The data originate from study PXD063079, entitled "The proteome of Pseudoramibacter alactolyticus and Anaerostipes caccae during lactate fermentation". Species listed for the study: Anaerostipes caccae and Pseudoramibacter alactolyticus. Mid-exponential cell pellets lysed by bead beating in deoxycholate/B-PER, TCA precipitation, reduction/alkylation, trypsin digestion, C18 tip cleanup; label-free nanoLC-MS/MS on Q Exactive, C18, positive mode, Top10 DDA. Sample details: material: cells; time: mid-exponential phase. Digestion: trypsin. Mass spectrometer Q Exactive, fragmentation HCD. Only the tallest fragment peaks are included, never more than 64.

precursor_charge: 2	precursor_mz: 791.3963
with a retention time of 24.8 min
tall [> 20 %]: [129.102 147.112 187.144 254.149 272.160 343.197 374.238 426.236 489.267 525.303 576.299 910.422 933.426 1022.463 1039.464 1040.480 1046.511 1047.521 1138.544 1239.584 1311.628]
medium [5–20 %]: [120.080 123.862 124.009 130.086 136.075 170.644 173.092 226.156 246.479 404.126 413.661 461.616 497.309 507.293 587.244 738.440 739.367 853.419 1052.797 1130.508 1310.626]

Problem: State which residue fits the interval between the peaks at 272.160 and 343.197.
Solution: Subtraction gives 71.037, which matches the residue mass of alanine (A) (71.037).

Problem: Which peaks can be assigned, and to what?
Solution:
147.112 → y1
374.238 → y3
489.267 → y4
576.299 → y5
739.367 → y6
853.419 → y7
910.422 → y8
1039.464 → y9
1138.544 → y10
1239.584 → y11
1310.626 → y12
272.160 → b3
343.197 → b4
129.102 → y1-H2O
130.086 → y1-NH3
254.149 → b3-H2O
426.236 → b5-H2O
525.303 → b6-H2O
173.092 → int(AT)
136.075 → immonium Y
1311.628 → y12 iso1

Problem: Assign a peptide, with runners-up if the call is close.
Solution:
1. GTIATVEGNYSDQVK (90%)

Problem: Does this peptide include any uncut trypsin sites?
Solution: No missed sites.

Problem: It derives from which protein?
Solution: Ricin-type beta-trefoil lectin domain protein (HMP0721_0571, E6MEY8, Pseudoramibacter alactolyticus), residues 668 to 682.

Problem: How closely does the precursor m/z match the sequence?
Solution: Taking 791.3914 as the calculated m/z, the error equals +6.2 ppm.

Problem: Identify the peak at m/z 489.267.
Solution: Ion y4 is the peak at m/z 489.267: the last 4 residues (DQVK), charge 1+.